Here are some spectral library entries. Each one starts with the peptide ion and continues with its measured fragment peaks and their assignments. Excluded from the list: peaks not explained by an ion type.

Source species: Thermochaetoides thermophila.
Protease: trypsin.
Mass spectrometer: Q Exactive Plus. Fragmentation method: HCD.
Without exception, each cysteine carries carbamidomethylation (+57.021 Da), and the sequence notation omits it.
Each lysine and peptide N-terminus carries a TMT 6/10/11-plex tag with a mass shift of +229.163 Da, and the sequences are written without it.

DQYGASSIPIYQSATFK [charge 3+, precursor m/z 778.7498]
120.08 9 imm(F)
136.08 28 imm(Y)
183.15 37 int(IP-CO)
211.14 36 int(IP)
230.17 37 tag ion
292.13 16 int(QY)
374.21 16 int(PIY)
376.27 73 y1
473.25 13 b2
502.26 16 int(PIYQ)
523.34 47 y2
624.39 69 y3
633.36 11 y9-H2O^2
636.32 18 b3
693.34 31 b4
695.43 55 y4
764.38 30 b5
764.45 9 y5-H2O
782.46 84 y5
833.40 12 b6-H2O
851.41 24 b6
892.51 9 y6-H2O
910.44 8 a7
910.53 32 y6
920.43 80 b7-H2O
938.44 93 b7
1023.53 26 a8
1033.51 46 b8-H2O
1051.52 100 b8
1055.57 7 y7-H2O
1073.58 36 y7
1148.58 7 b9
1261.66 22 b10
1283.72 34 y9
How sure: near certain

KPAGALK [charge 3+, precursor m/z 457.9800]
230.17 80 tag ion
294.22 35 b1^2
297.15 5 int(PAGA)
376.27 28 y1
378.26 5 b3^2
393.26 5 y6^2
406.77 9 b4^2
442.29 11 b5^2
489.36 15 y2
498.83 8 b6^2
559.43 8 a1
560.40 5 y3
587.43 25 b1
617.42 26 y4
688.45 15 y5
785.51 100 y6
883.58 5 b5
996.66 4 b6
How sure: near certain

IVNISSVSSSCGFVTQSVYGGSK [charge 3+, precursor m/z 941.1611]
120.08 12 imm(F)
230.17 58 tag ion
376.27 46 y1
463.31 10 y2
520.33 22 y3
556.36 13 b3
577.35 72 y4
669.45 25 b4
740.41 100 y5
756.48 19 b5
825.50 12 b6-H2O
839.48 22 y6
843.51 25 b6
924.57 15 b7-H2O
926.51 39 y7
1029.61 25 b8
1116.65 12 b9
1155.62 32 y9
1203.67 8 b10
1204.68 8 b10+i
1254.69 10 y10
1420.73 9 b12
1421.72 9 b12+i
How sure: near certain

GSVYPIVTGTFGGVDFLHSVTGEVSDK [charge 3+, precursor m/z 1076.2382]
110.07 39 imm(H)
120.08 10 imm(F)
225.10 8 int(HS)
230.17 37 tag ion
374.22 8 b2
376.27 64 y1
445.30 14 a3
473.29 52 b3
491.30 9 y2
578.33 28 y3
608.36 16 a4
635.34 9 y10-H2O^2
636.35 100 b4
644.34 33 y10^2
677.40 23 y4
733.40 10 b5
806.44 11 y5
818.49 8 a6
846.49 59 b6
863.46 43 y6
938.48 7 y16^2
945.56 66 b7
964.51 83 y7
1039.05 21 b18^2
1046.61 22 b8
1063.58 42 y8
1070.23 14 prec-H2O^3
1073.56 13 b19-H2O^2
1074.06 20 b19-H2O^2+i
1082.56 21 b19^2
1103.63 12 b9
1132.60 19 y9-H2O
1141.58 10 y20^2
1150.61 93 y9
1204.68 18 b10
1269.66 7 y10-H2O
1275.65 11 b23^2
1287.67 45 y10
1296.18 13 y23^2
1351.74 10 b11
1377.70 8 y24^2
1400.75 11 y11
1465.78 8 b13
1679.88 9 b15
How sure: near certain